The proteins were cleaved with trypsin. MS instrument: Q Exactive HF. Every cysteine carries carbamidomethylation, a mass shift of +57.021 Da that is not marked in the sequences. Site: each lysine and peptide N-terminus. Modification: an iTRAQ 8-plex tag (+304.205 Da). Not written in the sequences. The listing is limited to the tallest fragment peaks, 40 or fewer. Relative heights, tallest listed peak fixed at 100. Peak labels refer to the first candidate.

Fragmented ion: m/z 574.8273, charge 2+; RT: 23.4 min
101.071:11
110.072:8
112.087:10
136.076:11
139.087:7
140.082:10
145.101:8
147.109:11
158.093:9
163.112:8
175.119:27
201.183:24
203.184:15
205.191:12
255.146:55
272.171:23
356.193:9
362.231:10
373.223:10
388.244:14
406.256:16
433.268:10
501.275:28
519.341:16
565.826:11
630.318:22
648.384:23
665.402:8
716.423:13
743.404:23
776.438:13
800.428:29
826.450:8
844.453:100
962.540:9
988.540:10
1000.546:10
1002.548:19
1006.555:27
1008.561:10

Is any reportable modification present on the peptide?
Negative.

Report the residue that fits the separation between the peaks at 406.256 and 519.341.
Spacing 113.085 -> leucine or isoleucine (L/I), residue mass 113.084.

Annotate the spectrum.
{"Imm-Q": 101.071, "Imm-R-NH3": 112.087, "y1-NH3": 158.093, "y1": 175.119, "y2-NH3": 255.146, "y2": 272.171, "y3-NH3": 356.193, "y3": 373.223, "b1": 406.256, "y4": 501.275, "b2": 519.341, "precursor-H2O²⁺": 565.826, "y5": 630.318, "b3": 648.384, "y6": 743.404, "b4": 776.438}

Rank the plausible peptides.
TLEQTPR (confident, 99%)

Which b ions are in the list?
b1, b2, b3 and b4.